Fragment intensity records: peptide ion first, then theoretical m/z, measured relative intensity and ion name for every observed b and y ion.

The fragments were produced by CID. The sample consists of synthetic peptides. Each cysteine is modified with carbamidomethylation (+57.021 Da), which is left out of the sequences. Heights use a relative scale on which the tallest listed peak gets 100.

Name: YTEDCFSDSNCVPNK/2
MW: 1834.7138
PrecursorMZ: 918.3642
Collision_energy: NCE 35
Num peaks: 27
358.208 100 y3
394.161 2 b3
457.277 12 y4
509.188 8 b4
510.724 2 y9++
617.308 9 y5
664.274 1 y11++
669.218 6 b5
731.350 12 y6
786.309 8 y13++
816.287 12 b6
818.383 25 y7
836.833 2 y14++
903.319 4 b7
933.409 18 y8
1018.346 15 b8
1020.441 45 y9
1105.378 5 b9
1167.510 27 y10
1219.421 4 b10
1327.541 16 y11
1379.451 10 b11
1442.568 18 y12
1478.520 88 b12
1571.610 3 y13
1672.658 1 y14
1689.616 4 b14

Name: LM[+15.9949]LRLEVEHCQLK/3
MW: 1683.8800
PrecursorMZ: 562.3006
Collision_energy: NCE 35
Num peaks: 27
260.197 18 y2
261.127 11 b2
343.176 36 y5++
374.211 7 b3
386.723 18 b6++
388.255 14 y3
407.697 39 y6++
436.257 18 b7++
457.232 32 y7++
500.778 14 b8++
521.753 7 y8++
530.312 43 b4
548.286 43 y4
569.308 7 b9++
578.295 4 y9++
643.396 7 b5
649.323 14 b10++
656.346 7 y10++
685.345 39 y5
713.352 100 b11++
769.895 29 b12++
772.439 29 b6
786.405 29 y12++
814.388 18 y6
871.507 11 b7
913.456 7 y7
1000.550 18 b8

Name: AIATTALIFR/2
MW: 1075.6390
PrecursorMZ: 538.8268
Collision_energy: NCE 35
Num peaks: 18
175.119 3 y1
185.128 21 b2
256.166 13 b3
322.187 46 y2
357.213 14 b4
435.271 36 y3
446.766 7 y8++
458.261 13 b5
503.308 2 y9++
529.298 21 b6
548.355 35 y4
619.393 41 y5
642.382 22 b7
720.440 31 y6
755.466 26 b8
821.488 39 y7
892.525 100 y8
902.535 7 b9

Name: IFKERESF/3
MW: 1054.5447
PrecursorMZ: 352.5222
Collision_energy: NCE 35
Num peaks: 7
166.086 3 y1
261.160 2 b2
337.703 12 b5++
389.255 2 b3
398.203 17 y6++
445.740 3 b7++
471.738 100 y7++

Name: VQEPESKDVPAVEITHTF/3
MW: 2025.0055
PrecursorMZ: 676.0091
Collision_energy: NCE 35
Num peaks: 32
228.134 4 b2
267.134 3 y2
357.177 6 b3
404.193 9 y3
423.721 3 y7++
457.217 3 b8++
505.241 9 y4
506.751 10 b9++
507.766 100 y9++
555.277 5 b10++
557.301 2 y10++
583.272 2 b5
590.796 10 b11++
618.325 18 y5
640.330 16 b12++
704.851 18 b13++
722.378 2 y13++
747.367 18 y6
761.393 15 b14++
786.899 1 y14++
798.399 1 b7
811.917 29 b15++
835.425 41 y15++
846.436 10 y7
880.447 22 b16++
899.947 38 y16++
913.426 4 b8
917.473 5 y8
930.971 15 b17++
1012.495 41 b9
1014.525 30 y9
1180.584 2 b11

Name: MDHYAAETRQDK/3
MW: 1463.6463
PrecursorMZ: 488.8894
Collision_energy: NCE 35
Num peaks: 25
147.113 5 y1
247.075 8 b2
262.140 3 y2
324.177 100 y5++
384.134 12 b3
388.698 3 y6++
390.198 3 y3
424.217 8 y7++
459.736 22 y8++
460.184 15 b8++
538.235 3 b9++
541.267 40 y9++
546.299 6 y4
547.197 8 b4
602.264 5 b10++
609.797 51 y10++
618.234 8 b5
647.347 5 y5
659.778 42 b11++
667.310 69 y11++
689.271 5 b6
776.390 3 y6
818.314 26 b7
847.427 2 y7
918.464 3 y8

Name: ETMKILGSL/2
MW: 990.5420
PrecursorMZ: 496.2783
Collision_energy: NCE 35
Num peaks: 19
219.134 17 y2
231.098 3 b2
276.155 100 y3
315.713 8 y6++
358.704 3 b6++
362.138 2 b3
381.233 7 y7++
387.215 23 b7++
389.239 53 y4
430.731 12 b8++
431.757 7 y8++
490.233 5 b4
502.324 12 y5
603.317 3 b5
630.419 13 y6
716.401 18 b6
761.459 13 y7
773.423 7 b7
860.455 7 b8

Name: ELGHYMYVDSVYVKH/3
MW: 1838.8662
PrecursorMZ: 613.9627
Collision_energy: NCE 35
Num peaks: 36
219.111 1 b4++
243.134 4 b2
273.655 7 y4++
284.172 7 y2
300.155 3 b3
323.190 4 y5++
366.706 29 y6++
383.240 12 y3
424.219 26 y7++
437.214 4 b4
447.694 7 b7++
473.753 15 y8++
546.303 100 y4
554.742 10 b9++
555.285 16 y9++
598.258 9 b10++
600.278 41 b5
620.805 3 y10++
645.372 24 y5
647.792 7 b11++
702.337 26 y11++
729.324 19 b12++
731.318 28 b6
732.404 25 y6
770.866 22 y12++
778.858 13 b13++
799.377 46 y13++
842.906 47 b14++
847.431 29 y7
855.919 9 y14++
894.381 9 b7
946.499 12 y8
993.450 4 b8
1108.477 4 b9
1109.563 3 y9
1540.725 1 y12

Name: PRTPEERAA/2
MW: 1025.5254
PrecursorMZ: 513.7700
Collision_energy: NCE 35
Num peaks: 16
226.634 1 b4++
254.161 17 b2
291.156 1 b5++
317.193 25 y3
336.669 2 y6++
355.209 14 b3
433.728 46 b7++
446.236 100 y4
452.262 9 b4
465.244 8 y8++
469.246 11 b8++
581.304 72 b5
672.331 38 y6
710.347 25 b6
773.379 40 y7
866.448 2 b7

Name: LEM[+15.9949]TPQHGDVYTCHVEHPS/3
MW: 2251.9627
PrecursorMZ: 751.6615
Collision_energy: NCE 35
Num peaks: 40
235.106 2 y4++
243.134 3 b2
340.162 5 y3
353.169 3 y6++
390.169 5 b3
427.197 3 b7++
433.185 3 y7++
469.204 6 y4
483.709 9 y8++
491.217 5 b4
513.221 2 b9++
562.756 3 b10++
565.240 11 y9++
568.273 11 y5
588.270 5 b5
614.774 32 y10++
644.287 6 b11++
672.288 5 y11++
694.811 5 b12++
700.799 15 y12++
705.331 15 y6
716.328 9 b6
769.328 14 y13++
833.357 3 y14++
843.356 15 b14++
853.387 6 b7
865.362 12 y7
881.884 97 y15++
892.890 21 b15++
910.409 2 b8
932.408 36 y16++
957.411 36 b16++
966.410 18 y8
1005.925 41 y17++
1025.436 100 b9
1070.447 3 y18++
1124.504 8 b10
1129.473 6 y9
1228.542 3 y10
1287.567 5 b11

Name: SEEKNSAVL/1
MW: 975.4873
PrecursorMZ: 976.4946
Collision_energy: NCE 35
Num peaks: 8
346.124 2 b3
474.219 3 b4
588.262 11 b5
631.377 6 y6
675.294 9 b6
746.332 37 b7
760.420 22 y7
845.400 100 b8

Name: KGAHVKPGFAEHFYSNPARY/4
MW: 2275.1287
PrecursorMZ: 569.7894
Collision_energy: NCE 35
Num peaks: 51
182.081 4 y1
247.148 1 b5++
253.640 7 y4++
310.661 1 y5++
311.195 10 b6++
338.182 2 y2
359.722 1 b7++
394.220 7 b4
409.219 4 y3
420.560 18 b12+++
435.709 3 y7++
461.767 3 b9++
469.582 26 b13+++
493.288 18 b5
497.285 3 b10++
501.233 4 y12+++
506.272 47 y4
509.243 21 y8++
520.241 4 y13+++
523.937 29 b14+++
552.948 100 b15+++
561.806 39 b11++
577.773 2 y9++
590.962 21 b16+++
595.290 4 y15+++
620.315 19 y5
621.383 42 b6
623.313 2 b17+++
628.313 2 y16+++
630.336 99 b12++
642.294 2 y10++
646.992 1 b18+++
673.999 8 y17+++
677.812 4 y11++
697.678 7 y18+++
699.026 7 b19+++
703.870 33 b13++
707.347 61 y6
716.685 99 y19+++
718.436 7 b7
751.347 6 y12++
779.857 10 y13++
785.402 7 b14++
828.384 72 y14++
870.410 32 y7
885.939 8 b16++
892.431 4 y15++
941.965 2 y16++
1010.495 2 y17++
1017.479 7 y8
1259.664 2 b12

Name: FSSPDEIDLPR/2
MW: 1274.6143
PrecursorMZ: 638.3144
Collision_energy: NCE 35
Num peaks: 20
235.108 4 b2
272.172 18 y2
322.140 1 b3
385.256 21 y3
429.222 1 y7++
477.748 58 y8++
500.283 28 y4
521.264 100 y9++
534.219 3 b5
564.780 1 y10++
613.367 18 y5
663.262 3 b6
742.409 20 y6
776.346 6 b7
857.436 7 y7
891.373 11 b8
954.489 59 y8
1004.457 8 b9
1041.521 25 y9
1128.553 3 y10

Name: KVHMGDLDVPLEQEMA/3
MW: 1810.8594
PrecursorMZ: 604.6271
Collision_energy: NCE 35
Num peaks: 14
221.095 3 y2
350.138 1 y3
448.718 3 b8++
478.197 2 y4
498.253 47 b9++
546.779 5 b10++
667.842 8 b12++
668.318 8 b6
731.872 21 b13++
796.393 100 b14++
817.376 16 y7
842.389 2 y15++
861.913 79 b15++
995.498 2 b9